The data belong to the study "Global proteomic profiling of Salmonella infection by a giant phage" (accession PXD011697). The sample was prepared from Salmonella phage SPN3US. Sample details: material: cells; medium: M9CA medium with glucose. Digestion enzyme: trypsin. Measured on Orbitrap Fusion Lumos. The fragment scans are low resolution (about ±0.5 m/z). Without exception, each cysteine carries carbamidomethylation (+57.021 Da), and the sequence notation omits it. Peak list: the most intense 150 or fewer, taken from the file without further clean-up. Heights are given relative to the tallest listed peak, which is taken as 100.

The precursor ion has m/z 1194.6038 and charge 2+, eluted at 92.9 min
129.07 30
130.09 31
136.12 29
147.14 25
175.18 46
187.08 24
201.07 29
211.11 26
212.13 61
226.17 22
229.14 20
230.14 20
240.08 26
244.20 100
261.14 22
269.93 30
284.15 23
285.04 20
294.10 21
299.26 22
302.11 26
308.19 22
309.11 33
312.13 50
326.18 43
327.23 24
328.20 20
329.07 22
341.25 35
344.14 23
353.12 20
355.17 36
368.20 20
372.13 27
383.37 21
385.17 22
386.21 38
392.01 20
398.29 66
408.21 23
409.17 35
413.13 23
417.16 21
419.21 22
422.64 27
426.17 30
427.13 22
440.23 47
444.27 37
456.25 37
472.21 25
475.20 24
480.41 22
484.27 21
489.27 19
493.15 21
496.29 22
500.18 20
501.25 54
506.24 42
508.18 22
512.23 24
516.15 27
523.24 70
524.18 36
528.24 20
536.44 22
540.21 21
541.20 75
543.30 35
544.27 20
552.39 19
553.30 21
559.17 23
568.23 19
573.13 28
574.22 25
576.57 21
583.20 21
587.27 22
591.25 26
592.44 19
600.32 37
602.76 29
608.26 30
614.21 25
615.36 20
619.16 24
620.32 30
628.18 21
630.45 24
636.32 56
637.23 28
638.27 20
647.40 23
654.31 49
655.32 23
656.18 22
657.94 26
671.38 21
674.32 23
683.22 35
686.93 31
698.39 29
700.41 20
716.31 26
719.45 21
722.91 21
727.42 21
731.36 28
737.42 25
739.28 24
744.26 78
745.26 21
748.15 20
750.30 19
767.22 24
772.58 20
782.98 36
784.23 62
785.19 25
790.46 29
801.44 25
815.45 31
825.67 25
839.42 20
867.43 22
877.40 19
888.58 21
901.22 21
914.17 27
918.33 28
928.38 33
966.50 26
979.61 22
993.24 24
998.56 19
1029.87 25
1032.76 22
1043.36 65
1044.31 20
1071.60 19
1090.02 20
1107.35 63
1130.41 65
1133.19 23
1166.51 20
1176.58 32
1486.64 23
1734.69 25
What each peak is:
- y1 +K, 147.14
- y2 +P, 244.20
- y3 +Q, 372.13
- y4 +E, 501.25
- y5 +V, 600.32
- y8 +AGS, 815.45
- y9 +L, 928.38
- y15, 1486.64
- b2 +NP, 212.13
- b3 +N, 326.18
- b4 +N, 440.23
- b5 +T, 541.20
- b6 +I, 654.31
- b7 +F, 801.44
- y1-H2O, 129.07
- y1-NH3, 130.09
- y2-H2O, 226.17
- y4-NH3, 484.27
- b3-H2O, 308.19
- b3-NH3, 309.11
- b5-H2O, 523.24
- b6-H2O, 636.32
- y7 or y15++, 744.26
- b6 M+1, 655.32
Call: NPNNTIFTGTTALDLAGSVEQPK
How sure: near certain
PTMs: none
Explained intensity: 23%
Stretches of unproven order: N1-P2, G9-D14, A16-S18